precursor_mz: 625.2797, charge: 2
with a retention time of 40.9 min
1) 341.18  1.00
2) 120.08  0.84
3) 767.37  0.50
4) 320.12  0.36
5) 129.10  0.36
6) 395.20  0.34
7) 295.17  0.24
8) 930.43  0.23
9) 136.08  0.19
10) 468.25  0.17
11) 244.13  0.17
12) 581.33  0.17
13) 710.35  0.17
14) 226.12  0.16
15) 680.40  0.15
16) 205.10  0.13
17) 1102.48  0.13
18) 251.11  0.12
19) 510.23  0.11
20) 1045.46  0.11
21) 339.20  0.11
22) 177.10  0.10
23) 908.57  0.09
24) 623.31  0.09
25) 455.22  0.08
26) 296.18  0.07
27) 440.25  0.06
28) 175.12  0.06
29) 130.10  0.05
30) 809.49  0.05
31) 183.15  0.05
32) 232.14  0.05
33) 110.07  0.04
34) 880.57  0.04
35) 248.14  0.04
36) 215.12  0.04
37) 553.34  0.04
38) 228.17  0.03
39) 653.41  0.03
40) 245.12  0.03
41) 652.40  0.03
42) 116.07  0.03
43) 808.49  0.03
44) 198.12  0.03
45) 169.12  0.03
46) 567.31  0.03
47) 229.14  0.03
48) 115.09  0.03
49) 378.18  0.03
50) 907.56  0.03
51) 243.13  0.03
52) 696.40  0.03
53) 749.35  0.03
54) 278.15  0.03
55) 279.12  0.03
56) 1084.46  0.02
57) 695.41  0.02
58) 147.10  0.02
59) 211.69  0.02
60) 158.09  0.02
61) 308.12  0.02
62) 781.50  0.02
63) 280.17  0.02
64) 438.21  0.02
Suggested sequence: FGDYGSIDYGR
Posterior probability: 0.99
Molecular formula: C56H76N14O19
Bonds covered: 10 of 10
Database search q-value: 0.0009
Source protein: Putative outer membrane porin protein NmpC (nmpC, P21420)
Taxon: Escherichia coli
Precursor neutral mass: 1248.545 Da
Order not fixed by the main ion series: none
Assigned peaks: 120.08 is immonium F | 767.37 is y7 | 320.12 is b3 | 395.20 is y3 | 930.43 is y8 | 136.08 is immonium Y | 710.35 is y6 | 205.10 is b2 | 1102.48 is y10 | 510.23 is y4 | 1045.46 is y9 | 177.10 is a2 | 623.31 is y5 | 175.12 is y1 | 232.14 is y2 | 378.18 is y3-NH3 | 749.35 is y7-H2O | 158.09 is y1-NH3 | 308.12 is YGS internal

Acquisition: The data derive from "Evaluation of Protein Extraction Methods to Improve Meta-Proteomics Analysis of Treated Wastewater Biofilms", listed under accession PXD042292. Peptides were produced with trypsin as the protease. Acquired on Q Exactive HF.